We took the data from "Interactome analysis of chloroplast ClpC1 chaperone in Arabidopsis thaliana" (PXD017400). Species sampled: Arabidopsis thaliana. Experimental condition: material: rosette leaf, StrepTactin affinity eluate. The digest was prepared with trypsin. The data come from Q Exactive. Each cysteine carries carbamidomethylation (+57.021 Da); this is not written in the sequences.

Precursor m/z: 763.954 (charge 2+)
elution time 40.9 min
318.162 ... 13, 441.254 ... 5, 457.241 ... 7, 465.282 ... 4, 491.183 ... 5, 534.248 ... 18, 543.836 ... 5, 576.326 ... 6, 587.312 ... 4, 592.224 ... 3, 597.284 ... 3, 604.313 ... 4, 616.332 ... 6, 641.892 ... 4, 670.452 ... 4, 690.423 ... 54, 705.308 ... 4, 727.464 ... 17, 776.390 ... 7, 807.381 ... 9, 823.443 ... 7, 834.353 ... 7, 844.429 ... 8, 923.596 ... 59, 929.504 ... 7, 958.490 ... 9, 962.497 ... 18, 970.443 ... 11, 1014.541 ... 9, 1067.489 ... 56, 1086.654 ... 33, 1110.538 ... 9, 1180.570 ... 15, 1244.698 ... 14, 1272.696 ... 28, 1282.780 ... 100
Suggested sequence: FPPVYPVGPILSLK - 90%
Chemical formula: C77H119N15O17
Calculated monoisotopic mass: 1525.8908 Da
Cleavages seen: 6 of 13
Order not shown by the fragments: P3-V4, P6-V7, P9-K14
Peaks accounted for:
318.162 ... 13 unassigned, 441.254 ... 5 b4, 457.241 ... 7 unassigned, 465.282 ... 4 unassigned, 491.183 ... 5 unassigned, 534.248 ... 18 unassigned, 543.836 ... 5 y10 2+, 576.326 ... 6 unassigned, 587.312 ... 4 unassigned, 592.224 ... 3 unassigned, 597.284 ... 3 unassigned, 604.313 ... 4 b5, 616.332 ... 6 unassigned, 641.892 ... 4 y12 2+, 670.452 ... 4 y6, 690.423 ... 54 y13 2+, 705.308 ... 4 unassigned, 727.464 ... 17 y7, 776.390 ... 7 unassigned, 807.381 ... 9 unassigned, 823.443 ... 7 unassigned, 834.353 ... 7 unassigned, 844.429 ... 8 unassigned, 923.596 ... 59 y9, 929.504 ... 7 unassigned, 958.490 ... 9 unassigned, 962.497 ... 18 unassigned, 970.443 ... 11 unassigned, 1014.541 ... 9 unassigned, 1067.489 ... 56 unassigned, 1086.654 ... 33 y10, 1110.538 ... 9 unassigned, 1180.570 ... 15 unassigned, 1244.698 ... 14 unassigned, 1272.696 ... 28 unassigned, 1282.780 ... 100 y12